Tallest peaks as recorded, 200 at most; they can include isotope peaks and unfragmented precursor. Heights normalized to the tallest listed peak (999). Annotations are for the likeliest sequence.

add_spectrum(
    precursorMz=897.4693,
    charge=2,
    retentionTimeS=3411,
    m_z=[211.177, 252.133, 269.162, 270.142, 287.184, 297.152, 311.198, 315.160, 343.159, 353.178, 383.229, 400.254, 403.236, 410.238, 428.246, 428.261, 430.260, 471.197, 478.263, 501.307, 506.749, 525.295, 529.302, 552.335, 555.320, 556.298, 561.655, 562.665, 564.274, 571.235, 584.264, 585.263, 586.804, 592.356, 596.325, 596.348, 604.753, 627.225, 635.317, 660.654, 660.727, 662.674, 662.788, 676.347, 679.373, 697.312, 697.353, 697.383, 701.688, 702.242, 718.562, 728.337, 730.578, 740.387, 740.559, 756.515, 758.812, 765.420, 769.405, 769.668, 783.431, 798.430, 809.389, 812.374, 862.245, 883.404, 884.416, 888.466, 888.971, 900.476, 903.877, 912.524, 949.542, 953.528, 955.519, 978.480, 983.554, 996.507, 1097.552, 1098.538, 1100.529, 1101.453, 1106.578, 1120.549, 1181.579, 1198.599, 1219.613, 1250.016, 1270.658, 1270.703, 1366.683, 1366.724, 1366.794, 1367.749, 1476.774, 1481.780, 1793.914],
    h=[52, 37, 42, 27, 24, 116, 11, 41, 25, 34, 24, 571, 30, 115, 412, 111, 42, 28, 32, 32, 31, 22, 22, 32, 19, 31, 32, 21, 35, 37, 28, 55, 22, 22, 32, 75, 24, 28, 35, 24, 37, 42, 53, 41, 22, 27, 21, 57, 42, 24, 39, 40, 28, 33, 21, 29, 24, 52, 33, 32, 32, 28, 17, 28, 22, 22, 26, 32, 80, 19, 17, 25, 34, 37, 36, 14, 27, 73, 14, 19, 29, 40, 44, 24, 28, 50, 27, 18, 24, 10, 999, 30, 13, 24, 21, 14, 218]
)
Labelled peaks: {"584.264": "y5+", "697.353": "y6+", "812.374": "y7+", "883.404": "y8+", "996.507": "y9+", "1097.552": "y10+", "1198.599": "y11+", "635.317": "y12++", "1366.683": "y13+", "740.387": "y14++", "315.160": "b4+", "428.246": "b5+", "525.295": "b6+", "596.348": "b7+", "697.383": "b8+", "798.430": "b9+", "978.480": "y9-H2O+", "297.152": "b4-H2O+", "410.238": "b5-H2O+", "679.373": "b8-H2O+", "400.254": "a5+", "888.466": "parent-H2O++", "888.971": "parent-NH3++", "1793.914": "parent+", "252.133": "internal PAT-H2O", "270.142": "internal PAT", "383.229": "internal LPAT"}
Sequence: GLSGLPATTIADIIADHE
ID confidence: firm, 99%
Not ruled out: n/a
Mods: none
Chemical formula: C78H128N20O28
Monoisotopic mass: 1792.9207 Da
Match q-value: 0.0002
Taxon: Caulobacter vibrioides
Measured neutral mass: 1792.924 Da
Peptide ends: one end was not made by the enzyme
Order taken from the database: G1-G4, I14-E18

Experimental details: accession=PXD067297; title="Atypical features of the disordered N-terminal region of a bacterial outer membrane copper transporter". Sample species: Caulobacter vibrioides NA1000. Conditions of this sample: strain: NA1000; medium: PYE. The proteins had been digested by trypsin. MS used: timsTOF Pro.